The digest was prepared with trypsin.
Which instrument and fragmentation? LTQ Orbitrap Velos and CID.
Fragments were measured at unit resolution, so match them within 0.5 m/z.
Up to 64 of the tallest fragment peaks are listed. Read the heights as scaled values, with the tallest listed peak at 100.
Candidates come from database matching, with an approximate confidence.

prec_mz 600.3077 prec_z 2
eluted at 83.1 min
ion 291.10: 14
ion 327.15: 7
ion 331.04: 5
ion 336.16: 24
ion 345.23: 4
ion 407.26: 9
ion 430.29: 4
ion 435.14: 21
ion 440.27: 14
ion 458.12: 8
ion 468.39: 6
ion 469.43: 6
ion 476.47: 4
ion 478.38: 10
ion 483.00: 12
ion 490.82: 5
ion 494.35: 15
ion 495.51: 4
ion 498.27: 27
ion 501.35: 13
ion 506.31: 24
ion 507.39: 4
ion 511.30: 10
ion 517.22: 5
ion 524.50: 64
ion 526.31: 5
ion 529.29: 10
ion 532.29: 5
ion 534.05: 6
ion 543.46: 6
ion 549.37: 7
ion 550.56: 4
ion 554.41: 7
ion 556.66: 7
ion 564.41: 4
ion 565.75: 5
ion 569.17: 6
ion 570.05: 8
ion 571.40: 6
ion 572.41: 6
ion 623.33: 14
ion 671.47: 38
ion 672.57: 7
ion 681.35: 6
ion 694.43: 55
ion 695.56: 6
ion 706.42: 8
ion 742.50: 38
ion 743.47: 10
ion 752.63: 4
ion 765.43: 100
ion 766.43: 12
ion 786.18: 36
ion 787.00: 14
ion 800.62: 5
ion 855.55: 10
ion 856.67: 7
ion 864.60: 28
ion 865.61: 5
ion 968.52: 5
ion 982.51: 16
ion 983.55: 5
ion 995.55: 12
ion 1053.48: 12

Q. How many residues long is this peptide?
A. Number of residues: 11.

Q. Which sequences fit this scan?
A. {"GFMVAAEYLAK": 0.99}

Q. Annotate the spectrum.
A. [(336.16, "b3"), (407.26, "a4"), (435.14, "b4"), (494.35, "y4"), (495.51, "y4 isotope"), (498.27, "y9 2+"), (506.31, "b5"), (507.39, "b5 isotope"), (623.33, "y5"), (694.43, "y6"), (695.56, "y6 isotope"), (706.42, "b7"), (765.43, "y7"), (766.43, "y7 isotope"), (864.60, "y8"), (865.61, "y8 isotope"), (982.51, "b9"), (983.55, "b9 isotope"), (995.55, "y9"), (1053.48, "b10")]